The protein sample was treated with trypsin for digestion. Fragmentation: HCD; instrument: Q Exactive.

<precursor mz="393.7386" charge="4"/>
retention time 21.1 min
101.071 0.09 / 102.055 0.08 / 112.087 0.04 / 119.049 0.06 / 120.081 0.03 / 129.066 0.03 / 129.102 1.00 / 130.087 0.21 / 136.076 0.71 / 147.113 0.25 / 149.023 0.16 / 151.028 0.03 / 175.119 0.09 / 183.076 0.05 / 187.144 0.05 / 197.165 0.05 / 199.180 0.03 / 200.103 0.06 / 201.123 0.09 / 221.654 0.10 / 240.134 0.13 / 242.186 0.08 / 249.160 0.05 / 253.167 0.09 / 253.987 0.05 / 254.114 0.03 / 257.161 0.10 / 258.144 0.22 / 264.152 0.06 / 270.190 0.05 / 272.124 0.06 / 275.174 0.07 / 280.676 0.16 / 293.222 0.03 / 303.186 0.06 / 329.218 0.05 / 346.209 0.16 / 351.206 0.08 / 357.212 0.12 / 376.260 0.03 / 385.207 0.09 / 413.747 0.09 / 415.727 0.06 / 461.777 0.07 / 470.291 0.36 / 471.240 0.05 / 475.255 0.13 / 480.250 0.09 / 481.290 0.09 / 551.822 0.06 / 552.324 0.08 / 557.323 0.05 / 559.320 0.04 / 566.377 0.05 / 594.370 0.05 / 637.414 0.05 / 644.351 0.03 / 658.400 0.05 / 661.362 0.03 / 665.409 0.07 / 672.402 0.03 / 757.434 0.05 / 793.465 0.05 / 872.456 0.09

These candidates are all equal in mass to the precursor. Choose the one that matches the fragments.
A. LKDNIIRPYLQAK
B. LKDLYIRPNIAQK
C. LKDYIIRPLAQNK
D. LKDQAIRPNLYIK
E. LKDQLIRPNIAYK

Option B. Matched b and y fragment ions: 5 for A, 9 for B, 5 for C, 4 for D and 3 for E.

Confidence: 99%
Annotated peaks:
immonium Q 101.071
immonium R-NH3 112.087
y1-H2O 129.102
y1-NH3 130.087
immonium Y 136.076
y1 147.113
b2 242.186
y2-H2O 257.161
y2-NH3 258.144
y2 275.174
a3 329.218
y3 346.209
b3 357.212
y7^2 413.747
y8-NH3^2 461.777
b4 470.291
internal-IRPN 481.290
y9^2 551.822
b9^2 557.323